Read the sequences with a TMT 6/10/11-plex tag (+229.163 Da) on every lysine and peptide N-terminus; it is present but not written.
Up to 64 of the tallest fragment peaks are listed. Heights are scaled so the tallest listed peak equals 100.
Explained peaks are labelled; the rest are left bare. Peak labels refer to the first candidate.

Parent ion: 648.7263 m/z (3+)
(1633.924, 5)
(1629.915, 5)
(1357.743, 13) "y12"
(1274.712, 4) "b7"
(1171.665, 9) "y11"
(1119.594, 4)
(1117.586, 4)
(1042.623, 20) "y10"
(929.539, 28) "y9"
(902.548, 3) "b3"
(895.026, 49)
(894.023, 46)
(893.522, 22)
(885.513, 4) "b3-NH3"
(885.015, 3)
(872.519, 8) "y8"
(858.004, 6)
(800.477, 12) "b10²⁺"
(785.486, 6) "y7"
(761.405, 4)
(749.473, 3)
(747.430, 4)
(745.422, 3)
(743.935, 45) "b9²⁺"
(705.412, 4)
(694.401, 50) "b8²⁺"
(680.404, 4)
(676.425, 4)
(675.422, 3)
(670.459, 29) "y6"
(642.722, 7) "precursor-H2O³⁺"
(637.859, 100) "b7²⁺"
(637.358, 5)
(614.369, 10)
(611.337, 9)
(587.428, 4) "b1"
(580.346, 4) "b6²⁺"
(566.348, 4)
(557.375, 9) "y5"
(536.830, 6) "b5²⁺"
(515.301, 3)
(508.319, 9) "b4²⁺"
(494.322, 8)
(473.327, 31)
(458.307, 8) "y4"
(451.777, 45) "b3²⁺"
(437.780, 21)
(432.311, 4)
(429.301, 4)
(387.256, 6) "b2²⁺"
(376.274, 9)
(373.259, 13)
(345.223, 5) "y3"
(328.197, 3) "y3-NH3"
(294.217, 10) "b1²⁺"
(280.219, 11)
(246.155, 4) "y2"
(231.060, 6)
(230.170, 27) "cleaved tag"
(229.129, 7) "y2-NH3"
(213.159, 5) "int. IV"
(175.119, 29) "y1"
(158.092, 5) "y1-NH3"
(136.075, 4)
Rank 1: KWELGSDIVLVAR - 0.99
Modifications: only the fixed ones
Molecular formula: C84[13C]8H152N20[15N]2O23
Calculated mass: 1943.1610 Da
Precursor mass error: -2.0 ppm
Matched intensity: 63%
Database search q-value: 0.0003
Taxon: Drosophila melanogaster
Neutral mass: 1943.157 Da

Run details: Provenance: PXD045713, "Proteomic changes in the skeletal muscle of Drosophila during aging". The specimen is from Drosophila melanogaster. The sample: run type: fraction series; strain: w1118; material: thorax (skeletal muscle), male; mixed conditions: age 1 week and 8 weeks; fraction: 4. Proteins were subjected to digestion with trypsin. Spectra were acquired by HCD fragmentation; the instrument was Orbitrap Fusion.